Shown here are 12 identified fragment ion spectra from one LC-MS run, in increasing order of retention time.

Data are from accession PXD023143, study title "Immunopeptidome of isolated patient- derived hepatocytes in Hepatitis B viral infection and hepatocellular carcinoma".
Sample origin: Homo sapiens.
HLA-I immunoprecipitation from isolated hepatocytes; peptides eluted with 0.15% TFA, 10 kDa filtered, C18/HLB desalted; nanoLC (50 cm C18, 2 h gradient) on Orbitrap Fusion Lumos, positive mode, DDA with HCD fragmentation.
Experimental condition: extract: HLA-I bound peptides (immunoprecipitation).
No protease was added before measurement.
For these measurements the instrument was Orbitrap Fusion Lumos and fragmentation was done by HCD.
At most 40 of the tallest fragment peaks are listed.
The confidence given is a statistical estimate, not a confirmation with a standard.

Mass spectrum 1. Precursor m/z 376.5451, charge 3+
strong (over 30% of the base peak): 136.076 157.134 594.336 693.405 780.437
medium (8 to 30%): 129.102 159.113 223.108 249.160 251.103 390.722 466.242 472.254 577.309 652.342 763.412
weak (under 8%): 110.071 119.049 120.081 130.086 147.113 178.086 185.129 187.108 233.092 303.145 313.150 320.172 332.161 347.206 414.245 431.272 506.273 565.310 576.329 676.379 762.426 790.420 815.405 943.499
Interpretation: ALYSVYRQK [very strong]
Elemental formula: C52H82N14O14
Precursor mass error: -0.0 ppm
Explained intensity: 86%
Observed mass: 1126.613 Da
Annotation: 147.113 is y1+ +K; 431.272 is y3+ +RQ; 594.336 is y4+ +Y; 693.405 is y5+ +V; 347.206 is y5++; 780.437 is y6+ +S; 390.722 is y6++; 943.499 is y7+ +Y; 472.254 is y7++; 185.129 is b2+ +AL; 129.102 is y1-H2O+; 130.086 is y1-NH3+; 414.245 is y3-NH3+; 576.329 is y4-H2O+; 577.309 is y4-NH3+; 676.379 is y5-NH3+; 762.426 is y6-H2O+; 763.412 is y6-NH3+; 157.134 is a2+; 159.113 is SV-CO internal; 187.108 is SV internal; 223.108 is YS-CO internal; 233.092 is YS-H2O internal; 251.103 is YS internal; 320.172 is YR internal; 506.273 is SVYR internal; 136.076 is imm. Y

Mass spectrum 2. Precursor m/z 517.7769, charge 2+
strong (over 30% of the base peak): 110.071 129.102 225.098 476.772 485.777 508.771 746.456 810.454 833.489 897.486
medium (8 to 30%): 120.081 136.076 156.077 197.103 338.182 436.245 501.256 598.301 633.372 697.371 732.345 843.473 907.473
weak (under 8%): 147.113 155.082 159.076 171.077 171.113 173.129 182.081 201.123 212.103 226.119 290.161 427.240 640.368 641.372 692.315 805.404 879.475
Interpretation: HSIVIRM[+15.9949]Y [very strong]
Elemental formula: C46H75N13O12S
Precursor mass error: +1.3 ppm
Explained intensity: 70%
Observed mass: 1033.539 Da
Annotation: 182.081 is y1+ +Y; 598.301 is y4+ +IRM[+15.9949]; 697.371 is y5+ +V; 810.454 is y6+ +I; 897.486 is y7+ +S; 225.098 is b2+ +HS; 338.182 is b3+ +I; 427.240 is b7++; 633.372 is y5-CH4SO+; 746.456 is y6-CH4SO+; 833.489 is y7-CH4SO+; 879.475 is y7-H2O+; 197.103 is a2+; 485.777 is prec-CH4SO++; 508.771 is prec-H2O++; 173.129 is SI-CO internal; 201.123 is SI internal; 110.071 is imm. H; 136.076 is imm. Y

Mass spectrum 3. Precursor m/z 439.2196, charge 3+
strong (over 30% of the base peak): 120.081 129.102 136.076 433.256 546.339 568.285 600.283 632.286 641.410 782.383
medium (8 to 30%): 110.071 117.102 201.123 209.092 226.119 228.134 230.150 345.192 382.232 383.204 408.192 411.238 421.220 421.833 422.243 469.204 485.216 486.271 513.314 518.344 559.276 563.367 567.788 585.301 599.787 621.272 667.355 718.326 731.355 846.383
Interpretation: VQNKDVFM[+15.9949]RY [very strong]
Elemental formula: C58H90N16O17S
Precursor mass error: -1.6 ppm
Explained intensity: 46%
Observed mass: 1314.637 Da
Annotation: 485.216 is y3+ +M[+15.9949]RY; 632.286 is y4+ +F; 731.355 is y5+ +V; 846.383 is y6+ +D; 228.134 is b2+ +VQ; 585.301 is b5+ +NKD; 567.788 is b9++; 421.220 is y3-CH4SO+; 568.285 is y4-CH4SO+; 667.355 is y5-CH4SO+; 782.383 is y6-CH4SO+; 599.787 is y9-H2O++; 600.283 is y9-NH3++; 559.276 is b9-NH3++; 120.081 is imm. F; 136.076 is imm. Y

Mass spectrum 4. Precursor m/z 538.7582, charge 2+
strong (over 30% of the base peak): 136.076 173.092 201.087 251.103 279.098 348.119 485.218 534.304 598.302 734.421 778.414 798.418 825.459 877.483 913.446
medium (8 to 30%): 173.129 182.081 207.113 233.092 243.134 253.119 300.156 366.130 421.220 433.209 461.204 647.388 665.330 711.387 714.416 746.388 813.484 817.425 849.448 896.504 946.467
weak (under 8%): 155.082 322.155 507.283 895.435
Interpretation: YDSIIYRM[+15.9949] [very strong]
Elemental formula: C48H73N11O15S
Precursor mass error: +0.9 ppm
Explained intensity: 60%
Observed mass: 1075.502 Da
Annotation: 322.155 is y2+ +RM[+15.9949]; 485.218 is y3+ +Y; 598.302 is y4+ +I; 711.387 is y5+ +I; 798.418 is y6+ +S; 913.446 is y7+ +D; 279.098 is b2+ +YD; 366.130 is b3+ +S; 421.220 is y3-CH4SO+; 534.304 is y4-CH4SO+; 647.388 is y5-CH4SO+; 734.421 is y6-CH4SO+; 849.448 is y7-CH4SO+; 895.435 is y7-H2O+; 348.119 is b3-H2O+; 461.204 is b4-H2O+; 251.103 is a2+; 136.076 is imm. Y

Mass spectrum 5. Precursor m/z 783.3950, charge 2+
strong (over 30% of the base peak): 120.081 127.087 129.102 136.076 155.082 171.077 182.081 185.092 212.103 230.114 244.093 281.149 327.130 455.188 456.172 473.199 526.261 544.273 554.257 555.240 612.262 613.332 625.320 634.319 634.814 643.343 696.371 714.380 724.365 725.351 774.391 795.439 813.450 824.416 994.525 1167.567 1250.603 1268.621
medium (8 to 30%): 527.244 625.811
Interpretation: QTNEVGLKQADTVY [strong]
Elemental formula: C67H108N18O25
Precursor mass error: +1.4 ppm
Explained intensity: 53%
Observed mass: 1564.775 Da
Annotation: 182.081 is y1+ +Y; 281.149 is y2+ +V; 824.416 is y7+; 994.525 is y9+ +GL; 230.114 is b2+ +QT; 473.199 is b4+ +NE; 212.103 is b2-H2O+; 327.130 is b3-NH3+; 455.188 is b4-H2O+; 456.172 is b4-NH3+; 554.257 is b5-H2O+; 555.240 is b5-NH3+; 612.262 is b6-NH3+; 724.365 is b7-H2O+; 725.351 is b7-NH3+; 1167.567 is b11-NH3+; 1268.621 is b12-NH3+; 634.319 is b12-H2O++; 634.814 is b12-NH3++; 774.391 is prec-H2O++; 244.093 is NE internal; 136.076 is imm. Y

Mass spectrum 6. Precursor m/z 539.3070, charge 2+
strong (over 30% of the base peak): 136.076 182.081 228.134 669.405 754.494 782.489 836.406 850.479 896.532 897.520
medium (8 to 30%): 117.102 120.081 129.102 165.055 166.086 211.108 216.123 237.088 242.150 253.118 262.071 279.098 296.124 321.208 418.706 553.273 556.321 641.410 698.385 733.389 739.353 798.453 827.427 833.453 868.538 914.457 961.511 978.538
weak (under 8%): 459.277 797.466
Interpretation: VQTRAILNY [very strong]
Elemental formula: C48H80N14O14
Precursor mass error: +1.5 ppm
Explained intensity: 59%
Observed mass: 1076.599 Da
Annotation: 182.081 is y1+ +Y; 296.124 is y2+ +N; 850.479 is y7+; 978.538 is y8+ +Q; 228.134 is b2+ +VQ; 556.321 is b5+ +TRA; 669.405 is b6+ +I; 782.489 is b7+ +L; 896.532 is b8+ +N; 279.098 is y2-NH3+; 833.453 is y7-NH3+; 961.511 is y8-NH3+; 211.108 is b2-NH3+; 641.410 is a6+; 754.494 is a7+; 868.538 is a8+; 136.076 is imm. Y

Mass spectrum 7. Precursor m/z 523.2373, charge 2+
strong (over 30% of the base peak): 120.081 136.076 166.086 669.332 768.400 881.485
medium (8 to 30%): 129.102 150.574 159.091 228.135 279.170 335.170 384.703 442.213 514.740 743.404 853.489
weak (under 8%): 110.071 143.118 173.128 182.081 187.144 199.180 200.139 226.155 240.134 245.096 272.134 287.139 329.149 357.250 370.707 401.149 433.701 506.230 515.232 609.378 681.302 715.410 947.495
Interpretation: VQAPM[+15.9949]SSYF [strong]
Elemental formula: C47H68N10O15S
Precursor mass error: +1.4 ppm
Explained intensity: 26%
Observed mass: 1044.460 Da
Annotation: 166.086 is y1+ +F; 329.149 is y2+ +Y; 228.135 is b2+ +VQ; 200.139 is a2+; 120.081 is imm. F; 136.076 is imm. Y

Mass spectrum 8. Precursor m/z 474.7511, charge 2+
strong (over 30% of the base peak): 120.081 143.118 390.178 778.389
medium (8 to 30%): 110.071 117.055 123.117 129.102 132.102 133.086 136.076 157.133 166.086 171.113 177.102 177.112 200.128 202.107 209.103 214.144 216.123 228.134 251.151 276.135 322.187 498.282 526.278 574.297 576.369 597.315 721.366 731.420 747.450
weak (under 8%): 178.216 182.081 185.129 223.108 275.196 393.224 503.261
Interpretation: GLGFAIHAY [very strong]
Elemental formula: C46H65N11O11
Precursor mass error: +1.2 ppm
Explained intensity: 56%
Observed mass: 947.488 Da
Annotation: 182.081 is y1+ +Y; 390.178 is y3+ +HA; 503.261 is y4+ +I; 574.297 is y5+ +A; 721.366 is y6+ +F; 778.389 is y7+ +G; 171.113 is b2+ +GL; 228.134 is b3+ +G; 143.118 is a2+; 157.133 is AI-CO internal; 185.129 is AI internal; 209.103 is HA internal; 251.151 is IH internal; 276.135 is GFA internal; 322.187 is AIH internal; 393.224 is AIHA internal; 110.071 is imm. H; 120.081 is imm. F; 136.076 is imm. Y

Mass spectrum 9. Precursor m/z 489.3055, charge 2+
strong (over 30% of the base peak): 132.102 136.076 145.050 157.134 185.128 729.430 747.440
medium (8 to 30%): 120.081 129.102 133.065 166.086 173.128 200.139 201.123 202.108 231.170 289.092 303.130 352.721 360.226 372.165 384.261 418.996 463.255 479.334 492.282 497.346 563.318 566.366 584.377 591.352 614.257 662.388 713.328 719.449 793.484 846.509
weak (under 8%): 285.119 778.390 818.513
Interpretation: ALAKLSYVL [very strong]
Elemental formula: C47H80N10O12
Precursor mass error: +0.7 ppm
Explained intensity: 66%
Observed mass: 976.596 Da
Annotation: 132.102 is y1+ +L; 231.170 is y2+ +V; 793.484 is y7+; 185.128 is b2+ +AL; 384.261 is b4+ +AK; 497.346 is b5+ +L; 584.377 is b6+ +S; 747.440 is b7+ +Y; 846.509 is b8+ +V; 463.255 is y4-H2O+; 352.721 is y6-H2O++; 479.334 is b5-H2O+; 566.366 is b6-H2O+; 729.430 is b7-H2O+; 157.134 is a2+; 719.449 is a7+; 818.513 is a8+; 173.128 is LS-CO internal; 200.139 is AK internal; 201.123 is LS internal; 492.282 is KLSY internal; 136.076 is imm. Y

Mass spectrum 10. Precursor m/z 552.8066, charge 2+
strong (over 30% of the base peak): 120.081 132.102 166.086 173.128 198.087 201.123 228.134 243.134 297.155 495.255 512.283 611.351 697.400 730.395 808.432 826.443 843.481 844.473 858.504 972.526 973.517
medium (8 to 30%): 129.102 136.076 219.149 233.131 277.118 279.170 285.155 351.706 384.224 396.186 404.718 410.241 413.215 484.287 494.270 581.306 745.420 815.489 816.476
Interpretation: VQQGVVQSLF [very strong]
Elemental formula: C50H81N13O15
Precursor mass error: +1.0 ppm
Explained intensity: 48%
Observed mass: 1103.599 Da
Annotation: 166.086 is y1+ +F; 279.170 is y2+ +L; 228.134 is b2+ +VQ; 413.215 is b4+ +QG; 512.283 is b5+ +V; 611.351 is b6+ +V; 826.443 is b8+ +QS; 396.186 is b4-NH3+; 495.255 is b5-NH3+; 808.432 is b8-H2O+; 484.287 is a5+; 173.128 is SL-CO internal; 201.123 is SL internal; 285.155 is QGV internal; 384.224 is QGVV internal; 120.081 is imm. F

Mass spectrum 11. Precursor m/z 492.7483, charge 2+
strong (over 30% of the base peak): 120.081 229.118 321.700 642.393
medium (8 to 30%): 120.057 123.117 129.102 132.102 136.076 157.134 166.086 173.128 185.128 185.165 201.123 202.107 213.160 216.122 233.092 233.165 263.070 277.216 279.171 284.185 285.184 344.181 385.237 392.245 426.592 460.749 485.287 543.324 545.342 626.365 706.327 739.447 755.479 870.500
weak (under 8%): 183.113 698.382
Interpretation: M[+15.9949]DMLKALF [strong]
Elemental formula: C44H73N9O12S2
Precursor mass error: +0.0 ppm
Explained intensity: 15%
Observed mass: 983.482 Da
Annotation: 166.086 is y1+ +F; 279.171 is y2+ +L; 263.070 is b2+ +M[+15.9949]D; 706.327 is b6+; 460.749 is prec-CH4SO++; 120.081 is imm. F

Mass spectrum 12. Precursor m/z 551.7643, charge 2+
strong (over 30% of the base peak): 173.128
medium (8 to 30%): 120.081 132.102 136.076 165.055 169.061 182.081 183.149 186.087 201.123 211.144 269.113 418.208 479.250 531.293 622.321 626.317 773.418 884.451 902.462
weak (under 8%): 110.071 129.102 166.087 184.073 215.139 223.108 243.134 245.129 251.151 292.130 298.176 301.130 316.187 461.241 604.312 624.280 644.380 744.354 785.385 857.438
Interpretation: GQSGFFPLSY [very strong]
Elemental formula: C53H71N11O15
Precursor mass error: +0.8 ppm
Explained intensity: 32%
Observed mass: 1101.514 Da
Annotation: 182.081 is y1+ +Y; 269.113 is y2+ +S; 479.250 is y4+ +PL; 626.317 is y5+ +F; 186.087 is b2+ +GQ; 624.280 is b6+; 461.241 is y4-H2O+; 169.061 is b2-NH3+; 292.130 is SGF internal; 298.176 is PLS internal; 120.081 is imm. F; 136.076 is imm. Y